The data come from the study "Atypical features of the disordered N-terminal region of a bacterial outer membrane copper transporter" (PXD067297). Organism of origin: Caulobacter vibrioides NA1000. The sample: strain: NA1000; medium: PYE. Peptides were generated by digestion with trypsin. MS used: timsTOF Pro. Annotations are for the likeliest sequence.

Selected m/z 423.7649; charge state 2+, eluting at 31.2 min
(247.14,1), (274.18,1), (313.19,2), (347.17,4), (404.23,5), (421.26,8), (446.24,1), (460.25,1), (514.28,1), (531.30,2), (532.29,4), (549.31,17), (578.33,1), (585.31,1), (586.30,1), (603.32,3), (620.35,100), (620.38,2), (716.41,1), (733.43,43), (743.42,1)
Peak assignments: 620.35 y5; 733.43 y6; 549.31 y4; 421.26 y3; 404.23 y3-17; 347.17 int(AQF); 532.29 y4-17; 603.32 y5-17; 313.19 int(LAQ); 531.30 y4-18; 274.18 y2; 716.41 y6-17; 460.25 int(LAQF); 446.24 int(AQFV)
Candidate sequences:
1. ILAQFVR (firm, 99%)
Modified residues: none | Molecular formula: C40H67N11O9 | Monoisotopic mass: 845.5123 Da | Mass error: +3.5 ppm | Intensity explained: 96% | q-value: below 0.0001 | Precursor neutral mass: 845.515 Da